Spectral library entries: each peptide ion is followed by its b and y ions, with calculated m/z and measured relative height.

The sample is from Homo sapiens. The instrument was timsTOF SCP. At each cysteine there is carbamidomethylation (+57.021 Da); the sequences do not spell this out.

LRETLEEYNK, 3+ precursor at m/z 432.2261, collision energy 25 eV
(261.156,62) y2
(270.192,25) b2
(399.235,26) b3
(424.219,48) y3
(500.283,100) b4
(553.262,50) y4
(591.293,72) y9++
(613.367,81) b5
(682.304,39) y5
(742.409,37) b6
(795.388,17) y6
(871.452,27) b7

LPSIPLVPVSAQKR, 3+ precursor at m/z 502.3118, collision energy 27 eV
(298.176,29) b3
(393.235,51) y7++
(431.272,47) y3
(547.838,68) y10++
(589.342,100) y5
(621.397,43) b6
(647.896,66) y12++
(688.410,66) y6
(720.465,41) b7
(785.463,48) y7
(884.531,18) y8
(1094.668,62) y10

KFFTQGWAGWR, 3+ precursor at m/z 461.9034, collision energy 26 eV
(276.171,55) b2
(355.187,39) b6++
(361.198,74) y2
(418.220,100) y3
(423.239,59) b3
(489.257,63) y4
(524.287,49) b4
(675.336,46) y5
(709.367,58) b6
(732.358,42) y6

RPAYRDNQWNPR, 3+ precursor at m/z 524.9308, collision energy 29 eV
(286.651,100) y4++
(322.685,48) b5++
(325.198,34) b3
(380.198,50) b6++
(386.215,82) y3
(488.262,43) b4
(501.249,80) b8++
(543.265,73) y8++
(572.294,44) y4
(594.289,16) b9++
(624.797,58) y9++
(651.310,68) b10++
(660.316,52) y10++
(700.353,37) y5
(708.842,90) y11++
(814.395,33) y6

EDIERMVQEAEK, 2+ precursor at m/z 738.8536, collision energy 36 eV
(347.193,88) y3
(358.161,22) b3
(476.235,79) y4
(487.203,59) b4
(604.294,61) y5
(703.362,60) y6
(774.345,46) b6
(1001.472,27) b8
(1130.515,100) b9

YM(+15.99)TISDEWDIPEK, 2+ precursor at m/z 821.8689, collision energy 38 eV
(311.106,59) b2
(373.208,100) y3
(412.154,46) b3
(486.292,21) y4
(525.238,36) b4
(612.270,54) b5
(1118.500,5) y9
(1332.632,16) y11

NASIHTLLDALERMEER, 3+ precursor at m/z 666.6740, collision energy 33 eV
(273.119,63) b3
(304.162,82) y2
(360.677,85) y5++
(481.740,62) y7++
(483.256,87) b9++
(517.258,94) y8++
(564.245,42) y4
(624.310,88) b6
(687.856,96) y11++
(720.346,47) y5
(738.380,79) y12++
(806.909,54) y13++
(942.486,100) y16++
(965.505,41) b9
(1033.510,36) y8

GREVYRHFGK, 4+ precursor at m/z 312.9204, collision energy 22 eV
(303.156,32) b5++
(343.172,33) b3
(351.203,96) y3
(381.206,100) b6++
(404.217,64) y6++
(442.241,68) b4
(449.736,87) b7++
(523.270,47) b8++
(605.304,73) b5
(644.363,36) y5
(807.426,38) y6
(898.464,60) b7

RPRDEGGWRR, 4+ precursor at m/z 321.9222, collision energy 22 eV
(254.161,31) b2
(263.148,100) b4++
(316.175,40) y5++
(327.670,46) b5++
(356.180,38) b6++
(380.696,32) y6++
(384.691,25) b7++
(410.262,35) b3
(438.210,42) y7++
(477.731,30) b8++
(516.260,33) y8++
(654.332,27) b5
(760.385,26) y6
(768.375,15) b7

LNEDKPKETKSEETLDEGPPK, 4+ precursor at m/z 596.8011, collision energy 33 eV
(244.166,40) y2
(398.240,100) y4
(527.282,54) y5
(642.309,51) y6
(755.393,36) y7
(856.441,24) y8
(892.949,85) y16++
(1114.526,40) y10

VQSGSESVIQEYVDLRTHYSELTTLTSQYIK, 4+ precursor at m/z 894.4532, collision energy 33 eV
(315.166,45) b3
(551.319,50) y4
(638.351,63) y5
(739.398,70) y6
(773.904,98) y13++
(852.483,21) y7
(953.530,70) y8
(1134.597,100) y19++

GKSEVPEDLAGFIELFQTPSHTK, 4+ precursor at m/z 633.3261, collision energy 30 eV
(248.160,46) y2
(299.663,92) b6++
(385.219,26) y3
(402.198,62) b4
(421.698,57) b8++
(472.251,68) y4
(473.243,58) y8++
(478.240,63) b9++
(501.267,59) b5
(513.759,78) b10++
(529.785,47) y9++
(569.304,68) y5
(594.306,57) y10++
(598.320,28) b6
(650.848,25) y11++
(670.352,32) y6
(672.346,37) b13++
(727.362,44) b7
(752.893,100) y13++
(788.412,19) y14++
(798.410,29) y7
(842.389,65) b8
(945.479,42) y8
(955.473,29) b9
(966.989,36) y17++
(1026.510,13) b10
(1058.563,36) y9

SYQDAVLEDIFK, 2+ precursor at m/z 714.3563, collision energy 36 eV
(251.103,86) b2
(494.188,100) b4
(522.292,11) y4
(565.225,53) b5
(651.335,95) y5
(764.419,84) y6
(777.378,72) b7
(863.487,89) y7
(934.524,62) y8
(1049.551,85) y9
(1177.610,34) y10

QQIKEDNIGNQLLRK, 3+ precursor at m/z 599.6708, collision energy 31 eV
(257.124,53) b2
(303.214,31) y2
(329.224,83) y5++
(386.245,52) y6++
(414.756,59) y7++
(416.298,40) y3
(428.712,56) b7++
(471.298,100) y8++
(498.303,61) b4
(528.320,26) y9++
(529.382,55) y4
(585.833,49) y10++
(627.346,47) b5
(634.815,69) b11++
(650.354,74) y11++
(657.441,61) y5
(714.402,57) y12++
(742.373,57) b6
(770.944,91) y13++
(771.484,53) y6
(828.505,68) y7
(856.416,24) b7
(941.589,36) y8
(1026.521,32) b9
(1055.632,63) y9